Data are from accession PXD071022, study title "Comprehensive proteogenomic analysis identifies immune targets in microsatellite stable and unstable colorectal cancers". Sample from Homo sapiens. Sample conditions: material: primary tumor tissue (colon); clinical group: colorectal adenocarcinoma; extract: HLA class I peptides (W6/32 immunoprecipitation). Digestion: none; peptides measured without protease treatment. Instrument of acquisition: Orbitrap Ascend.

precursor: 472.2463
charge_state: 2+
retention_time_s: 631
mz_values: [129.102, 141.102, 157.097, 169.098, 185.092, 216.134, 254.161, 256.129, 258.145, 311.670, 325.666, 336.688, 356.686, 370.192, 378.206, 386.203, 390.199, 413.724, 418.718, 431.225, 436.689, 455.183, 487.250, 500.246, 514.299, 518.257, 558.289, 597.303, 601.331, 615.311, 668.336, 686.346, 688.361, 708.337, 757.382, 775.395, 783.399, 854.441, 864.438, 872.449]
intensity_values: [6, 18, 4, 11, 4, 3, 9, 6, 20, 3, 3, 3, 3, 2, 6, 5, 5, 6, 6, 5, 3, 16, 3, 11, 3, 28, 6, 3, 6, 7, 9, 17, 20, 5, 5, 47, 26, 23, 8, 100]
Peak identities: 258.145 y3+, 386.203 y4+, 514.299 y5+, 601.331 y6+, 688.361 y7+, 775.395 y8+, 872.449 y9+, 169.098 b2+, 256.129 b3+, 558.289 b6+, 686.346 b7+, 783.399 b8+, 854.441 b9+, 757.382 y8-H2O+, 668.336 b7-H2O+, 418.718 b9-H2O++, 141.102 a2+, 157.097 int PS-CO, 185.092 int PS, 216.134 int SK, 390.199 int SSSK, 431.225 int SSKQ, 487.250 int PSSSK, 615.311 int PSSSKQ
Proposed peptides:
#1 APSSSKQPAA (0.99)
Calculated mass: 942.4771 Da; Error: +1.0 ppm; Bonds covered: 9 of 9; Organism: Homo sapiens; Precursor neutral mass: 942.478 Da; Residues the ladder does not order: none